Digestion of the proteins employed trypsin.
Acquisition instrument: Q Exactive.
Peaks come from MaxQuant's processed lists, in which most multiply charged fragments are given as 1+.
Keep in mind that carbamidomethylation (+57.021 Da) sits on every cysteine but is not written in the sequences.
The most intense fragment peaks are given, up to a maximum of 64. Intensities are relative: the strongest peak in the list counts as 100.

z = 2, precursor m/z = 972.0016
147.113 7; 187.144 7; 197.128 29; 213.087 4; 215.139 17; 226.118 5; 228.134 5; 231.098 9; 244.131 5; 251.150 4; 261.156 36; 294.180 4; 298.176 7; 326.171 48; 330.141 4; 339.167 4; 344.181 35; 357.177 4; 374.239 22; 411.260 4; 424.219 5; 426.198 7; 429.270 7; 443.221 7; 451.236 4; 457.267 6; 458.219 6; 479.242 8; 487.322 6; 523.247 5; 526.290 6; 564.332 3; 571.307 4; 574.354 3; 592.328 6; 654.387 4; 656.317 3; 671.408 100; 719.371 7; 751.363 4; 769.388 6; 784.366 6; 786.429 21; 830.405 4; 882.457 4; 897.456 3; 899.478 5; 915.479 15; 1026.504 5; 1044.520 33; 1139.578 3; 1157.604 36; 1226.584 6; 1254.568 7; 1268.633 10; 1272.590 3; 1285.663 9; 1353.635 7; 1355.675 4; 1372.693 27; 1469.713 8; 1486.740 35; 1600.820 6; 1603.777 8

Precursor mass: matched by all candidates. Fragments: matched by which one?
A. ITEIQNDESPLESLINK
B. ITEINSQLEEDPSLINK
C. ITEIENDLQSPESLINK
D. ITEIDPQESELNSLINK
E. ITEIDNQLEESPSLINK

Candidate B.

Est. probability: 0.99
Marked peaks: 671.408: y6, 326.171: b3-H2O, 1157.604: y10, 261.156: y2, 1486.740: y13, 344.181: b3, 1044.520: y9, 197.128: b2-H2O, 1372.693: y12, 374.239: y3, 786.429: y7, 215.139: b2, 915.479: y8, 1268.633: y11-NH3, 231.098: internal-TE, 1285.663: y11, 1469.713: y13-NH3, 147.113: y1, 443.221: internal-INSQ, 429.270: a4, 298.176: internal-PSL, 187.144: a2, 487.322: y4, 457.267: b4, 1026.504: y9-H2O, 899.478: b8, 228.134: internal-IN, 244.131: y2-NH3, 411.260: internal-PSLI, 339.167: internal-EIN-H2O, 654.387: y6-NH3, 571.307: b5, 330.141: internal-NSQ, 357.177: internal-EIN, 213.087: internal-DP, 882.457: b8-NH3, 1355.675: y12-NH3, 574.354: y5, 1272.590: b11